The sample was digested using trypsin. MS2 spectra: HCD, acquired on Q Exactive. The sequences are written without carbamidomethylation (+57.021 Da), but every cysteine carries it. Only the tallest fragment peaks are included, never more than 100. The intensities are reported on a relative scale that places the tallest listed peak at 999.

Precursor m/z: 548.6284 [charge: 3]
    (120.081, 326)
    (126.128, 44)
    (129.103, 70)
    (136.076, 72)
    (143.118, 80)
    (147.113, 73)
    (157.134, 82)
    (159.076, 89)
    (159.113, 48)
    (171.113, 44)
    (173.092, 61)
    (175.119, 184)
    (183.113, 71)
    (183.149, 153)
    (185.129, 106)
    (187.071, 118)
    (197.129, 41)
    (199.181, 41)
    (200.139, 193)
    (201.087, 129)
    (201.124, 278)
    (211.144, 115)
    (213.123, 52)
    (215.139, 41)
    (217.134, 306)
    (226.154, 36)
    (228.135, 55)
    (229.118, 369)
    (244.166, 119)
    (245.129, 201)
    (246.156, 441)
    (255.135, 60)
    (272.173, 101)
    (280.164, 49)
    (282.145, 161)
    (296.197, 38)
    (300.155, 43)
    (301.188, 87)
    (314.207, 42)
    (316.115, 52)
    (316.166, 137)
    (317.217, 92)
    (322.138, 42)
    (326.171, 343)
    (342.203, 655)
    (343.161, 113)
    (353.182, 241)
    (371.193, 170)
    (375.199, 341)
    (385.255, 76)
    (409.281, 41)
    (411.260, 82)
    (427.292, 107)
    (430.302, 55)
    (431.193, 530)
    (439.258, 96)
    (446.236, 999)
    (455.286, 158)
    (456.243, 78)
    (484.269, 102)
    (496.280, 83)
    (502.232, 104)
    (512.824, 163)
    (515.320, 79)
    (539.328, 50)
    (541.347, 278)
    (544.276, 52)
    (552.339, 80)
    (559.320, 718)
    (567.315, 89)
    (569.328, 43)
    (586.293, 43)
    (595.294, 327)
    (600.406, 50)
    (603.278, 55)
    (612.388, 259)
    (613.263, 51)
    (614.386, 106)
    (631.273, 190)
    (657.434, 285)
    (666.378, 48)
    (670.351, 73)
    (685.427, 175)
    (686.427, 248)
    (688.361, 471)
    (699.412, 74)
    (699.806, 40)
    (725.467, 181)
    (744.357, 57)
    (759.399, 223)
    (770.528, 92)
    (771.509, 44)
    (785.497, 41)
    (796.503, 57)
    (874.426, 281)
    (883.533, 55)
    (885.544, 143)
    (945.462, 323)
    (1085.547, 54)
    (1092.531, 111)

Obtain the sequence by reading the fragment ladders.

Neutral mass 1642.863 Da (precursor m/z 548.6284, 3+).

y series, read from the C-terminus, beginning at water plus a proton (19.018):
y1 175.119: +156.101 = R
y2 246.156: +71.037 = A
y3 375.199: +129.043 = E
y4 446.236: +71.037 = A
y5 559.320: +113.084 = L/I
y6 688.361: +129.041 = E
y7 759.399: +71.038 = A
y8 874.426: +115.027 = D
y9 945.462: +71.036 = A
y10 1092.531: +147.069 = F
Subtracting the last y ion from MH+: 551.34 = residues left unassigned

The b ladder begins at 1.007 (a proton) and is read from the N-terminus:
b2 229.118: +228.111 = perhaps D + L/I, or E + V, or M + P (order unknown)
b3 342.203: +113.085 = L/I
b4 455.286: +113.083 = L/I
b5 552.339: +97.053 = P
b6 699.412: +147.073 = F
b 1085.547: +386.135 = residues left unassigned

Reading, N- to C-terminus: <228.111>LLPFADAELAEAR (unresolved stretches are given as masses). L is written for L/I.

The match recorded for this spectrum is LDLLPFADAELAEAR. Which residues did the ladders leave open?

LD accounts for the 228.111 gap (calc. 228.111).
Its calculated mass is 1642.857 Da, and the precursor gives 1642.863.

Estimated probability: 99%
Explained peaks: imm F (120.081); int. LA-CO (157.134); int. AD-CO (159.076); int. AE-CO (173.092); y1+ (175.119); int. LP-CO (183.149); int. LA (185.129); int. AD (187.071); int. AE (201.087); a2+ (201.124); int. LP (211.144); int. PF-CO (217.134); b2+ (229.118); int. PF (245.129); y2+ (246.156); y5++ (280.164); a3+ (314.207); int. DAE (316.115); int. PFA (316.166); b3+ (342.203); y3+ (375.199); a4+ (427.292); int. PFAD (431.193); int. DLLP (439.258); y4+ (446.236); b4+ (455.286); int. PFADA (502.232); b5+ (552.339); y5+ (559.320); y11-H2O++ (586.293); y11++ (595.294); int. PFADAE (631.273); y6-H2O+ (670.351); y6+ (688.361); b6+ (699.412); y7+ (759.399); y8+ (874.426); y9+ (945.462); b10+ (1085.547); y10+ (1092.531)